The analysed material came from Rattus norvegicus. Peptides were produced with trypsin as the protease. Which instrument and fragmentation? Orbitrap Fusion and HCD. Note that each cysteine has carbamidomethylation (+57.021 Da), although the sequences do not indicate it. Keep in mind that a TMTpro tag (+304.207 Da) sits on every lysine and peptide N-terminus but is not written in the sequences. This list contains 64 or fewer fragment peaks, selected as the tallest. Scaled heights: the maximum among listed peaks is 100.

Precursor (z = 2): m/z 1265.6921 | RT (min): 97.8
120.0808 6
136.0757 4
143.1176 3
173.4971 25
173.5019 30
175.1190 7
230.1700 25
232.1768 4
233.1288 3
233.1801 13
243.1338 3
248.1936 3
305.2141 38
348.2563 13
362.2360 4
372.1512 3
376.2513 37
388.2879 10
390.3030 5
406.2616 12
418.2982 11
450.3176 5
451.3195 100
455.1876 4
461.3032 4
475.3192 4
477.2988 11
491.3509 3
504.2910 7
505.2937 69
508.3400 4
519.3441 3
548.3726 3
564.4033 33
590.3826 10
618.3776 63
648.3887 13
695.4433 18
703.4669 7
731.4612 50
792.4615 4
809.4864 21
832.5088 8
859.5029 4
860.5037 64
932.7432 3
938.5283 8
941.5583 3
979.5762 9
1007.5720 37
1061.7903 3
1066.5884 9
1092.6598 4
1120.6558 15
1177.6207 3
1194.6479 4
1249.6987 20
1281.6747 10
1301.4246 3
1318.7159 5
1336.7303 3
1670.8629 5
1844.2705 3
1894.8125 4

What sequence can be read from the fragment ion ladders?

With a charge of 2+, the precursor at m/z 1265.6921 amounts to 2529.370 Da as a neutral molecule.

y ladder (C-terminus first), start = water + proton (19.018):
y1 451.3195: +432.3017 = K(+304.21)
y2 564.4033: +113.0838 = L/I
y3 695.4433: +131.0400 = M
y4 809.4864: +114.0431 = N
y5 938.5283: +129.0419 = E
y6 1066.5884: +128.0601 = Q
y7 1194.6479: +128.0595 = Q
y8 1281.6747: +87.0268 = S
y ion 1670.8629: +389.1882 = a stretch that the mass alone does not identify
Final y -> MH+: 859.51 = a stretch that the mass alone does not identify

b-ion ladder, read starting at the N-terminus, from a single proton (1.007):
b1 376.2513: +375.2440 = A with the terminal +304.21
b2 505.2937: +129.0424 = E
b3 618.3776: +113.0839 = L/I
b4 731.4612: +113.0836 = L/I
b5 860.5037: +129.0425 = E
b6 1007.5720: +147.0683 = F
b7 1120.6558: +113.0838 = L/I
b8 1249.6987: +129.0429 = E
b9 1336.7303: +87.0316 = S

Answer: the peptide is AELLEFLESQQENMIK, with calculated mass 2529.365 Da. Note that the steps do not separate L from I.

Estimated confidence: 99%
Peak assignments: immonium F = 120.0808 | int. EL = 243.1338 | tag ion = 305.2141 | a1+ = 348.2563 | int. QEN = 372.1512 | b1+ = 376.2513 | y1+ = 451.3195 | a2+ = 477.2988 | b2+ = 505.2937 | y2+ = 564.4033 | a3+ = 590.3826 | b3+ = 618.3776 | y3+ = 695.4433 | a4+ = 703.4669 | b4+ = 731.4612 | y4-NH3+ = 792.4615 | y4+ = 809.4864 | a5+ = 832.5088 | b5+ = 860.5037 | y5+ = 938.5283 | a6+ = 979.5762 | b6+ = 1007.5720 | y6+ = 1066.5884 | a7+ = 1092.6598 | b7+ = 1120.6558 | y7-NH3+ = 1177.6207 | y7+ = 1194.6479 | b8+ = 1249.6987 | y8+ = 1281.6747 | b9-H2O+ = 1318.7159 | b9+ = 1336.7303 | y11+ = 1670.8629